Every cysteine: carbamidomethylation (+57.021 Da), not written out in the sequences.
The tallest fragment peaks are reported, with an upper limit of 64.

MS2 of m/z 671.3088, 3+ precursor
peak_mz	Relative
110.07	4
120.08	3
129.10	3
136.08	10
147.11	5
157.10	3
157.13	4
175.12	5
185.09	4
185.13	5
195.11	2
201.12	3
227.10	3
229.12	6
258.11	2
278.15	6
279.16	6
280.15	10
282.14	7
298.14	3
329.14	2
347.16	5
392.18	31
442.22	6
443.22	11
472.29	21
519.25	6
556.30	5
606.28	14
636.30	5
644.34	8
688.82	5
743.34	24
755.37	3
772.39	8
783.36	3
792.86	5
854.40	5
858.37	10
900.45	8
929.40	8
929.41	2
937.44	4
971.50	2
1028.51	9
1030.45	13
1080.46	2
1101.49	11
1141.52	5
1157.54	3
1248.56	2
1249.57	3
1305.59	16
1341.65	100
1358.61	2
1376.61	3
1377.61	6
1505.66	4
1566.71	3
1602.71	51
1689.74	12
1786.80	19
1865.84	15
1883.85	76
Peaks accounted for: 110.07 -> imm H, 120.08 -> imm F, 157.10 -> int. PS-28, 175.12 -> y1, 185.09 -> int. PS, 195.11 -> int. PP, 227.10 -> int. PE, 258.11 -> int. QE, 282.14 -> int. PPS, 298.14 -> int. PEA, 519.25 -> y4, 606.28 -> y5, 636.30 -> b7, 688.82 -> y13^2+, 743.34 -> y6, 792.86 -> y15-18^2+, 858.37 -> y7, 929.41 -> y8, 1030.45 -> y9, 1101.49 -> y10, 1248.56 -> y11, 1249.57 -> y11 isotope, 1305.59 -> y12, 1358.61 -> y13-18, 1376.61 -> y13, 1505.66 -> y14, 1602.71 -> y15, 1689.74 -> y16, 1786.80 -> y17, 1865.84 -> y18-18, 1883.85 -> y18
Plausible peptides:
- GAPPSPEAGFATADHSSQER: 99%
Mass error: +0.7 ppm
Intensity explained: 52%
Measured neutral mass: 2010.905 Da
Residues whose order the peaks leave open: G1-A2, S17-E19

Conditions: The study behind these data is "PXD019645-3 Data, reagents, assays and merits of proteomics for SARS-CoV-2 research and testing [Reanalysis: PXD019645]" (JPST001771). Experimental condition: material: cells. Protease used: trypsin. The measurements were made on Orbitrap Fusion Lumos.